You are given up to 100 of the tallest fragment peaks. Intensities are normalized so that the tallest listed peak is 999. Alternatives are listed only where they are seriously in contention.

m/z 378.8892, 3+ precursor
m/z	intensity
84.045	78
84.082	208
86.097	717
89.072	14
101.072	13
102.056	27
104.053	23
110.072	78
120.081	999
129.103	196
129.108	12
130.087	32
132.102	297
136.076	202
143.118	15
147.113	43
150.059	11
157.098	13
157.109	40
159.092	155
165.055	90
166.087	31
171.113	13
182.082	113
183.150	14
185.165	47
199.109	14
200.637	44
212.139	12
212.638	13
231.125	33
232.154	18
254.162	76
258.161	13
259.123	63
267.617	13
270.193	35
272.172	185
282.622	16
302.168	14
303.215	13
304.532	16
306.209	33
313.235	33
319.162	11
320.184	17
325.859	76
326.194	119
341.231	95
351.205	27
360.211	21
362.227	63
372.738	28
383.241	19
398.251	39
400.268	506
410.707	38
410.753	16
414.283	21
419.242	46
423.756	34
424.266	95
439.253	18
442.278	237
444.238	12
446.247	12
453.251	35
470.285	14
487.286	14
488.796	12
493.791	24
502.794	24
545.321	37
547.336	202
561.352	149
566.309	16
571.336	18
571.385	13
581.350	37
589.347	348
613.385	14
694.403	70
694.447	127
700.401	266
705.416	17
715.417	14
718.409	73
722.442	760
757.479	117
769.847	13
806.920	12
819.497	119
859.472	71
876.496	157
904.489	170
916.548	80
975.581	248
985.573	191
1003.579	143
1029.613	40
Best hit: RPAQKHWVL
Estimated confidence: 0.99
Formula: C53H83N17O11
Explained intensity: 25%
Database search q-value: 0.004
Organism: Homo sapiens
Residues the ladder does not order: R1-P2, A3-Q4
Identified fragments: 84.045 [imm(Q-17)]; 84.082 [imm(K-17)]; 86.097 [imm(L/I)]; 101.072 [imm(Q)]; 110.072 [imm(H)]; 132.102 [y1]; 159.092 [imm(W)]; 254.162 [b2]; 444.238 [b7-17^2+]; 453.251 [b4]; 581.350 [b5]; 700.401 [b6-18]; 718.409 [b6]; 876.496 [a7]; 904.489 [b7]

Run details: Sample source (organism): Homo sapiens. Sample details: material: ovarian tumor tissue; clinical group: high-grade serous ovarian carcinoma; extract: MHC class I immunoprecipitated peptides (W6/32). The peptides were not produced by a protease digestion step. The peptides were measured on Q Exactive HF.